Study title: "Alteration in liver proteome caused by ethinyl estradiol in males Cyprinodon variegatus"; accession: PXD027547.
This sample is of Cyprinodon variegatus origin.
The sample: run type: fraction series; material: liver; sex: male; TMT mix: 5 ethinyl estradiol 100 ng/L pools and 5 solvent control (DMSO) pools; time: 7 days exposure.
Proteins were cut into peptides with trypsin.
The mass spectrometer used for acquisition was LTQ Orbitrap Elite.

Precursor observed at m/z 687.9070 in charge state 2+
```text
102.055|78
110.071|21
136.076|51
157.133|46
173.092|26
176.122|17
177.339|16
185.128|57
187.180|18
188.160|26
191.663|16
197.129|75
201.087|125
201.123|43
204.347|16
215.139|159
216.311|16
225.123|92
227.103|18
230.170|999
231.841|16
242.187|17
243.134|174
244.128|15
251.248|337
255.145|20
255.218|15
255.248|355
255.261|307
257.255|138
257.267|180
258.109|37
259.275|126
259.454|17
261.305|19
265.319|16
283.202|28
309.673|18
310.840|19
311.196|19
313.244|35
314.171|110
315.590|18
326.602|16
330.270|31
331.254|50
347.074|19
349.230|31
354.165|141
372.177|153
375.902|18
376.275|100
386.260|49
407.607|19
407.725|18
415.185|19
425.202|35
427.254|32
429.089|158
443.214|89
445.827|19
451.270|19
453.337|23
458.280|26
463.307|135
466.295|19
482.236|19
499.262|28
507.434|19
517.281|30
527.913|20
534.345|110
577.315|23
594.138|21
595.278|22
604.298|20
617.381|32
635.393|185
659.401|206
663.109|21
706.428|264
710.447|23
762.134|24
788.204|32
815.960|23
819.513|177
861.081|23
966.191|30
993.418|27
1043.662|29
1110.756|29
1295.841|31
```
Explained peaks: 376.275 y1, 463.307 y2, 534.345 y3, 635.393 y4, 706.428 y5, 819.513 y6, 243.134 b2, 372.177 b3, 443.214 b4, 617.381 y4-H2O, 225.123 b2-H2O, 354.165 b3-H2O, 425.202 b4-H2O, 102.055 a1, 215.139 a2, 244.128 internal ATA, 314.171 internal LEA, 427.254 internal LEAL, 230.170 intact tag
Leading candidate: ELEALLATASK[TMT6plex] (very strong)
Mods: a TMT 6/10/11-plex tag on K11
Share of listed intensity explained: 46%
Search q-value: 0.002
Residues whose order the peaks leave open: E1-L2